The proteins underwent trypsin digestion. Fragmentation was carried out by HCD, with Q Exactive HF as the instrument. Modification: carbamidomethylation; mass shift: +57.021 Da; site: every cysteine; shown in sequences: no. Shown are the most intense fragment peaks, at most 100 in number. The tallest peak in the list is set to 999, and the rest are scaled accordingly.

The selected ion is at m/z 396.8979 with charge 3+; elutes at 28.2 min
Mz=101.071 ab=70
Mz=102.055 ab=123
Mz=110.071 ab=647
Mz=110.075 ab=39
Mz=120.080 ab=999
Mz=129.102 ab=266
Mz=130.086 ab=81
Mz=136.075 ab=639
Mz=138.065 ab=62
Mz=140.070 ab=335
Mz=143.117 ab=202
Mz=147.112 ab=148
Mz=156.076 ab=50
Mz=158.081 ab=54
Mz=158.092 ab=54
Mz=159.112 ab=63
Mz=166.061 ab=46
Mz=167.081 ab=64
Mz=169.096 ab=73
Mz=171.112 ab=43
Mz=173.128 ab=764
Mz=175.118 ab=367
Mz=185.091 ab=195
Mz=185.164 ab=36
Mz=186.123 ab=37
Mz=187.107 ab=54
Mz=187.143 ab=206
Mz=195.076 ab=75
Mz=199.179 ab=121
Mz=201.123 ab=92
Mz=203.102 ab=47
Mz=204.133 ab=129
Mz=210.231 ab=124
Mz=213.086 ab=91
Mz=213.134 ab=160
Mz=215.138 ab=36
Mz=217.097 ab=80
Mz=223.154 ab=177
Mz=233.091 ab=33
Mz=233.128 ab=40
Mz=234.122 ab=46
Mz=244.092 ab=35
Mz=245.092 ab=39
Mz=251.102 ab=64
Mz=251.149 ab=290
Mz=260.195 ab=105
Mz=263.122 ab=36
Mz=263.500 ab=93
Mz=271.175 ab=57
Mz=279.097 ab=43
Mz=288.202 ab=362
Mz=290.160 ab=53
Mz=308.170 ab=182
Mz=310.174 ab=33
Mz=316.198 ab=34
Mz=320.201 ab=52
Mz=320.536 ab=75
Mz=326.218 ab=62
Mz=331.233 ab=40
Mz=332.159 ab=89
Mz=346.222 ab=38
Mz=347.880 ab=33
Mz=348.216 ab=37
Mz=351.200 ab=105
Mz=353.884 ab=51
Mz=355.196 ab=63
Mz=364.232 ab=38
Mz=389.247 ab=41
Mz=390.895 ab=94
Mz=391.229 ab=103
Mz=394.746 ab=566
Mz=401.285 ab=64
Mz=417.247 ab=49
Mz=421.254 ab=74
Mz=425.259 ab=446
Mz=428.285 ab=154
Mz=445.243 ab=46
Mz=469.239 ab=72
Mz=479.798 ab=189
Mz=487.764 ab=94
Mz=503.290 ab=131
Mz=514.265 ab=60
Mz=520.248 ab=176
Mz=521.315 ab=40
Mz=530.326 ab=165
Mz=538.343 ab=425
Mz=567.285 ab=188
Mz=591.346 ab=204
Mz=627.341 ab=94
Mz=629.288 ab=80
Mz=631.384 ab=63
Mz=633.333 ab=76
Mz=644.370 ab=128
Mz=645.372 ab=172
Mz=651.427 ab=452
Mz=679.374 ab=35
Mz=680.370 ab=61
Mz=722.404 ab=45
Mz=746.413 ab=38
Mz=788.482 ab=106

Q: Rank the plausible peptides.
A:
* ETGIHLIHIR | 99%

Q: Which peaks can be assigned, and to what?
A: 175.118 = y1, 288.202 = y2, 425.259 = y3, 213.134 = y3++, 538.343 = y4, 651.427 = y5, 326.218 = y5++, 788.482 = y6, 394.746 = y6++, 479.798 = y8++, 320.201 = y8+++, 530.326 = y9++, 353.884 = y9+++, 158.092 = y1-NH3, 271.175 = y2-NH3, 521.315 = y4-NH3, 213.086 = b2-H2O, 520.248 = b5-H2O, 633.333 = b6-H2O, 746.413 = b7-H2O, 102.055 = a1, 203.102 = a2, 390.895 = precursor-H2O+++, 308.170 = int GIH, 364.232 = int IHL, 421.254 = int GIHL, 110.071 = H immonium, 391.229 = precursor-H2O+++ isotope